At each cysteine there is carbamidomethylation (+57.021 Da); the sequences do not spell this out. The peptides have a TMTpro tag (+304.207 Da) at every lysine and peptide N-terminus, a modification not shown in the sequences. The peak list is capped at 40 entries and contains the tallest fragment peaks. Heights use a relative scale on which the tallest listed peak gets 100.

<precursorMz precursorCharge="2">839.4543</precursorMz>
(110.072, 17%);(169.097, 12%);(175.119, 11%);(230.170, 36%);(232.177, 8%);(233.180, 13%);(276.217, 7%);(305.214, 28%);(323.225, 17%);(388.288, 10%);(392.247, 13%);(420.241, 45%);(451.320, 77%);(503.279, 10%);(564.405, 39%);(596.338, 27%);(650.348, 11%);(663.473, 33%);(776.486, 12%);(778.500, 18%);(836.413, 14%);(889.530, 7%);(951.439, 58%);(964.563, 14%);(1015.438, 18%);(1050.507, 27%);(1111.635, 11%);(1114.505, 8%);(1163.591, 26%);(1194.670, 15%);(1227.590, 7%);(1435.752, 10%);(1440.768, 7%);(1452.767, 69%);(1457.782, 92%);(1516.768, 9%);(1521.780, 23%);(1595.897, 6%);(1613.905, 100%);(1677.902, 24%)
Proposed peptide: DM[Oxidation]FGEDVLK, 99%
PTMs: oxidation on M2 | Monoisotopic mass: 1676.8941 Da | Mass error: -0.0 ppm | Matched intensity: 51% | Backbone bonds with an ion: 7 of 8 | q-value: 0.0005 | Protein: GTPase IMAP family member 1 (GIMAP1, Q8WWP7) | Protein's organism: Homo sapiens | Observed mass: 1676.894 Da | Residues the ladder does not order: G4-E5
Labelled peaks: 305.21 [tag ion]; 392.25 [a1]; 420.24 [b1]; 451.32 [y1]; 503.28 [b2-CH4SO]; 564.41 [y2]; 650.35 [b3-CH4SO]; 663.47 [y3]; 778.50 [y4]; 836.41 [b5-CH4SO]; 889.53 [y5-H2O]; 951.44 [b6-CH4SO]; 964.56 [y6]; 1015.44 [b6]; 1050.51 [b7-CH4SO]; 1111.64 [y7]; 1114.51 [b7]; 1163.59 [b8-CH4SO]; 1194.67 [y8-CH4SO]; 1227.59 [b8]; 1677.90 [precursor]

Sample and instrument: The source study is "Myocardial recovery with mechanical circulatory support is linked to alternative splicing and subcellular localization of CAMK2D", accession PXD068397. Taxonomy: Homo sapiens. The proteins had been digested by trypsin. Run on Q Exactive HF-X. Where isotope peaks gave a fragment's charge, it was converted to its singly charged m/z.